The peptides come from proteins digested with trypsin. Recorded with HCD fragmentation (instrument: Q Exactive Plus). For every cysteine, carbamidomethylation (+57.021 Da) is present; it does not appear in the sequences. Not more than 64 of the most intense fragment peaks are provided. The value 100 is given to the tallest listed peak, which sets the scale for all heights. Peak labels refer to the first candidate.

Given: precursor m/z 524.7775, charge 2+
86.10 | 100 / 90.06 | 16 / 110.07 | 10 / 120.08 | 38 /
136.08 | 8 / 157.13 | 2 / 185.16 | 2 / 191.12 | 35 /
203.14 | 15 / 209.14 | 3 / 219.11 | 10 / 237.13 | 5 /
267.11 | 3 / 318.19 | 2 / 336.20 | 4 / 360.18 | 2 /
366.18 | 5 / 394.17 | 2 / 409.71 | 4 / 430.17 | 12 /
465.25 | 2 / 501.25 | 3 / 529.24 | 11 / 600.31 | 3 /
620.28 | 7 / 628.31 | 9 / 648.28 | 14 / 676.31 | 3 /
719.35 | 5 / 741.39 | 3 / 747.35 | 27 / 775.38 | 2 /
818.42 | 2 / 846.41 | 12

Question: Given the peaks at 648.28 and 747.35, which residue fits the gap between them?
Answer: The separation is 99.07, consistent with valine (V) at residue mass 99.07.

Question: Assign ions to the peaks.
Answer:
* 90.06 = y1 +A
* 203.14 = y2 +I
* 219.11 = b2 +AF
* 648.28 = b5 +YEH
* 747.35 = b6 +V
* 846.41 = b7 +V
* 191.12 = a2
* 620.28 = a5
* 719.35 = a6
* 818.42 = a7
* 209.14 = HV-CO internal
* 237.13 = HV internal
* 267.11 = EH internal
* 336.20 = HVV internal
* 366.18 = EHV internal
* 430.17 = YEH internal
* 465.25 = EHVV internal
* 529.24 = YEHV internal
* 86.10 = imm L/I
* 110.07 = imm H
* 120.08 = imm F
* 136.08 = imm Y

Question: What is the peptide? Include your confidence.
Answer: AFYEHVVIA
Conf.: 95%
Not ruled out: none in contention

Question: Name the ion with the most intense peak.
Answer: At m/z 86.10 the ion is imm L/I, which denotes the immonium ion of leucine or isoleucine.

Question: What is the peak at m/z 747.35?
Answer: The peak at m/z 747.35 is assigned to b6, which represents the first 6 residues (AFYEHV), charge 1+.

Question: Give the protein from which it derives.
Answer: Small ribosomal subunit protein bS6 (rpsF, B8GVN6), residues 2 to 10.

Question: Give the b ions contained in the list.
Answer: b2, b5, b6 and b7.